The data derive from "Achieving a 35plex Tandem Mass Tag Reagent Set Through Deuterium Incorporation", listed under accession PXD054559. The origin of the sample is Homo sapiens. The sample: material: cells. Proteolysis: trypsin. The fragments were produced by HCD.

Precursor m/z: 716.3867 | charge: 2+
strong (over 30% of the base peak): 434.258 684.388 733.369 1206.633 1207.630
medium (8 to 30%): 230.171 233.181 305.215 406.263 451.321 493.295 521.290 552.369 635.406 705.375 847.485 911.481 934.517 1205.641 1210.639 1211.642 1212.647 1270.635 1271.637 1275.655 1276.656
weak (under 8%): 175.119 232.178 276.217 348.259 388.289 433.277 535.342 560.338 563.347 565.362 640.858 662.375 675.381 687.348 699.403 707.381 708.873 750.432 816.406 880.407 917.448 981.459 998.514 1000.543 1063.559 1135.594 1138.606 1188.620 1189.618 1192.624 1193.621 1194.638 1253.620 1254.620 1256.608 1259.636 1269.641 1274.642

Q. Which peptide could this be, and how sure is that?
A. (+304.21)-ESPDM(+15.99)TK(+304.21) (prob. 0.99)

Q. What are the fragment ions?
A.
| m/z | ion |
|---|---|
| 684.388 | p-64(2+) |
| 434.258 | b1 |
| 733.369 | b4 |
| 451.321 | y1 |
| 521.290 | b2 |
| 635.406 | y3-64 |
| 847.485 | y5-64 |
| 934.517 | y6-64 |
| 705.375 | a4 |
| 305.215 | whole tag |
| 552.369 | y2 |
| 493.295 | a2 |
| 911.481 | y5 |
| 406.263 | a1 |
| 699.403 | y3 |
| 998.514 | y6 |
| 535.342 | y2-17 |
| 816.406 | b5-64 |
| 707.381 | p-18(2+) |
| 750.432 | y4-64 |
| 981.459 | b6 |
| 880.407 | b5 |

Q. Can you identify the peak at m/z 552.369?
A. The peak at m/z 552.369 belongs to y2, i.e. the last 2 residues (TK), charge 1+.

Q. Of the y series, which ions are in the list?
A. y1, y2, y3, y5 and y6.